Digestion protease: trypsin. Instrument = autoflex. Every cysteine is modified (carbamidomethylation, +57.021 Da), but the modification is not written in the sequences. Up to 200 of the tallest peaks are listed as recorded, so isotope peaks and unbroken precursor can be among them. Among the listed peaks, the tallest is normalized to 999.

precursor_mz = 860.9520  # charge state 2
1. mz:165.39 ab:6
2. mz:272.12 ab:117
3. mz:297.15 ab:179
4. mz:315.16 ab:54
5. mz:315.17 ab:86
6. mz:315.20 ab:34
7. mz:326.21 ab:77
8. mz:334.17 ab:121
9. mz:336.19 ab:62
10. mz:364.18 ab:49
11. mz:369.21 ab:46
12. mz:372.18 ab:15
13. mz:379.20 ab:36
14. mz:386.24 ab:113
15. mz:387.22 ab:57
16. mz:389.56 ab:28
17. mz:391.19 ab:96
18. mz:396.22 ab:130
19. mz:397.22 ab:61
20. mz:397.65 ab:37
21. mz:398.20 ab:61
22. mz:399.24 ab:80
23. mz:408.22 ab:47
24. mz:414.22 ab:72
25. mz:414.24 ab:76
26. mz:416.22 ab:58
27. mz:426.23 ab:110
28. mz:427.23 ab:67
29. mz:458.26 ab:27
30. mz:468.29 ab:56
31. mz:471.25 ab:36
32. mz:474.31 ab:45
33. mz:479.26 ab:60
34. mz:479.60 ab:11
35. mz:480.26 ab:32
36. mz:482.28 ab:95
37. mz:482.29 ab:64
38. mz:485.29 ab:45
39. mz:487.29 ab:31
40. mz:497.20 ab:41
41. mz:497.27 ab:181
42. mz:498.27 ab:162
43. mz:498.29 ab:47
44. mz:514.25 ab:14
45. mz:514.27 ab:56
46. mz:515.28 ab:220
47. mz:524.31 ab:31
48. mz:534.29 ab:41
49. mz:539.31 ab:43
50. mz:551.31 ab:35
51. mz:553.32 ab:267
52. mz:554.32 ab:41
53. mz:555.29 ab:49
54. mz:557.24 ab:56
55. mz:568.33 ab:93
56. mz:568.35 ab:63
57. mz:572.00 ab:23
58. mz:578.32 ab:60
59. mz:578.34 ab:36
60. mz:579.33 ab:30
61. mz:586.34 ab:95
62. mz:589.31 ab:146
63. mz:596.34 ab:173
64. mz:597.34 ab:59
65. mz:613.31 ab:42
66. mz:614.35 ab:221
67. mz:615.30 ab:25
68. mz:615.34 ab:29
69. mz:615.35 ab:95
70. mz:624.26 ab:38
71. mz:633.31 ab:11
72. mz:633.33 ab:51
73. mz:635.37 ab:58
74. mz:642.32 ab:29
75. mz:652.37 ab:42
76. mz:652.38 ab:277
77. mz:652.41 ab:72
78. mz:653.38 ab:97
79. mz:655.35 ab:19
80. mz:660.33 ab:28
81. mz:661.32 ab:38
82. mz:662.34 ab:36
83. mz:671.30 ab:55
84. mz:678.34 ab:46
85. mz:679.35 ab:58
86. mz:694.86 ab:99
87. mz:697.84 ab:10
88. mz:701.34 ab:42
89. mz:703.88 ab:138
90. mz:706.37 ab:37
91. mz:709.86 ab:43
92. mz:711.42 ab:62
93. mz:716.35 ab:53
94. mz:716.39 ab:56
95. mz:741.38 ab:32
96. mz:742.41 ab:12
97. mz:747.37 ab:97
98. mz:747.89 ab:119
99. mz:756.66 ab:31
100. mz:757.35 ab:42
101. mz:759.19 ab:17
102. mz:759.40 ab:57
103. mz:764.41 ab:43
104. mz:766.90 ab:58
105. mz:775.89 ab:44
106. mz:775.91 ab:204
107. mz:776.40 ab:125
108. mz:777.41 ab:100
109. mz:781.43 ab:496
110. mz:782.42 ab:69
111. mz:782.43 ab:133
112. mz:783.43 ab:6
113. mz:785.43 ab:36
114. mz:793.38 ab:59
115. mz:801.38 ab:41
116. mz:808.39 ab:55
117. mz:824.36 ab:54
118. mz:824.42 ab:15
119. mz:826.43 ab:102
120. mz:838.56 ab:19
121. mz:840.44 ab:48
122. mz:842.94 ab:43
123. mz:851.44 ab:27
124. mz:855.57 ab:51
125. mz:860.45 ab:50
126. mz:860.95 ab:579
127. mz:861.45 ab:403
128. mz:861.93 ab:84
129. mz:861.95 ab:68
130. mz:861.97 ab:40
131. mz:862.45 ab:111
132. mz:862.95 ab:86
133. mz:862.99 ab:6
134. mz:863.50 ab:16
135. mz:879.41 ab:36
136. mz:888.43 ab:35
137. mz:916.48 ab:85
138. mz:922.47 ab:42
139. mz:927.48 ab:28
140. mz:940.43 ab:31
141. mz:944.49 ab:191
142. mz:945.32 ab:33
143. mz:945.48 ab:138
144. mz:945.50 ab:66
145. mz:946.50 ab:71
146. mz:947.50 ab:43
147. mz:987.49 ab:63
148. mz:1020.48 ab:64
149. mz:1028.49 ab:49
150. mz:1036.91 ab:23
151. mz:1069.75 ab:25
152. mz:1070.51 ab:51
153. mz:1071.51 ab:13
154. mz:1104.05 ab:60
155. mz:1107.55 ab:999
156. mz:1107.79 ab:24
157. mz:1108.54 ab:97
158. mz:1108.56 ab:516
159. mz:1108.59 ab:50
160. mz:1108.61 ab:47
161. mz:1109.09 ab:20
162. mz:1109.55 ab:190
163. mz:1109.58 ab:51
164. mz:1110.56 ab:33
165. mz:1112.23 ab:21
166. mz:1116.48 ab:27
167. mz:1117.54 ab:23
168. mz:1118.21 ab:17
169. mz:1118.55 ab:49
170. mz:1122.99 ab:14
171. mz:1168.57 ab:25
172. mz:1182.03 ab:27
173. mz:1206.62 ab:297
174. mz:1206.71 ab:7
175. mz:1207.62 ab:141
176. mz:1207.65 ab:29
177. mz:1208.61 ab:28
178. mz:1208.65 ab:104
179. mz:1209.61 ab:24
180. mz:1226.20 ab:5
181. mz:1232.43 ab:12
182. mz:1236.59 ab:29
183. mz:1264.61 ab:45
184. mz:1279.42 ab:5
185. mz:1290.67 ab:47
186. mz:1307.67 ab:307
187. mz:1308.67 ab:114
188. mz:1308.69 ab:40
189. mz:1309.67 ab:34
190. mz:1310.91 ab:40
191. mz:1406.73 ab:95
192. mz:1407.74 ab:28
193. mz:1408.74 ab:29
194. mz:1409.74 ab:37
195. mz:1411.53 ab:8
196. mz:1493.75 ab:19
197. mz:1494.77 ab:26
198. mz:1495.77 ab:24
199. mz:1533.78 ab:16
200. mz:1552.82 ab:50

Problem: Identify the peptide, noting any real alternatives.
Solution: AVGSVTVYYEVAGHLR [high]

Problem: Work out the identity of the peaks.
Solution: y9 at 1107.55, precursor(2+) at 860.95, y9 13C at 1108.56, y7 at 781.43, precursor(2+) 13C at 861.45, y11 at 1307.67, y10 at 1206.62, y6 at 652.38, y5 at 553.32, b7 at 614.35, b6 at 515.28, y14(2+) at 775.91, y8 at 944.49, b6-H2O at 497.27, b4-H2O at 297.15, b7-H2O at 596.34, y10 13C at 1207.62, y12(2+) at 703.88, y7 13C at 782.43, b5-H2O at 396.22, y14(2+) 13C at 776.40, y11 13C at 1308.67, a5 at 386.24, precursor(2+) 13C3 at 862.45, y12-H2O(2+) at 694.86, y13(2+) at 747.37, y6 13C at 653.38, y4 at 482.28, b7 13C at 615.35, y12 at 1406.73, b5 at 414.24, precursor(2+) 13C2 at 861.95, b5-H2O 13C at 397.22, b7-H2O 13C at 597.34, y14-H2O(2+) at 766.90, y6-NH3 at 635.37, internal-SVTV at 387.22, b8-H2O at 759.40, b4 at 315.16, internal-TVY at 364.18, y7-NH3 at 764.41, b9-H2O at 922.47, y5 13C at 554.32, y12 13C3 at 1409.74, y11 13C2 at 1309.67, y12 13C2 at 1408.74, y8-NH3 at 927.48, y12 13C at 1407.74, b11 at 1168.57, y13 at 1493.75, y14-NH3 at 1533.78

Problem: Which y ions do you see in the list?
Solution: y4, y5, y6, y7, y8, y9, y10, y11, y12, y13 and y14.

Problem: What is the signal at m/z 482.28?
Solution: m/z 482.28 is identified as y4, representing the last 4 residues (GHLR), charge 1+.

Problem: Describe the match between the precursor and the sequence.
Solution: Expected m/z 860.9545; deviation -2.9 ppm.